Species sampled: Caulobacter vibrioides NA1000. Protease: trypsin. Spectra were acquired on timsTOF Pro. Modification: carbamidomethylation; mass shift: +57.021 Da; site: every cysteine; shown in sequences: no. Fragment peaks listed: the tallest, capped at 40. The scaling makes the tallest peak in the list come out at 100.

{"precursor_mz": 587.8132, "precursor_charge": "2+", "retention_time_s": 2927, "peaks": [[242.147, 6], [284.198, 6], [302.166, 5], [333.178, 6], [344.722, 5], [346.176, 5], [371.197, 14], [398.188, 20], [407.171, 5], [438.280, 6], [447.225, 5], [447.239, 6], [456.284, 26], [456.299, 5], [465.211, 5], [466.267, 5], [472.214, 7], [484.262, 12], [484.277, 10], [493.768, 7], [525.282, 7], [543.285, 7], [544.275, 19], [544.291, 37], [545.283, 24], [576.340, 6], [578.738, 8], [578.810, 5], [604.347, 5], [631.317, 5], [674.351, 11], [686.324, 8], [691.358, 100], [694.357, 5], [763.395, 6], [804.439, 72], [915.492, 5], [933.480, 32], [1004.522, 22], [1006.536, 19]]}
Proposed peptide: GLAELFPNWK, 0.99
Monoisotopic mass: 1173.6182 Da
Precursor mass error: -5.4 ppm
Cleavages seen: 6 of 9
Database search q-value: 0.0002
Species: Caulobacter vibrioides
Measured neutral mass: 1173.612 Da
Residues the ladder does not order: G1-L2, N8-K10
Fragment matches: 447.239 y3; 544.291 y4; 691.358 y5; 346.176 y5(2+); 804.439 y6; 933.480 y7; 1004.522 y8; 242.147 b3; 371.197 b4; 484.277 b5; 493.768 y8-H2O(2+); 466.267 b5-H2O; 456.284 a5; 578.810 p-H2O(2+)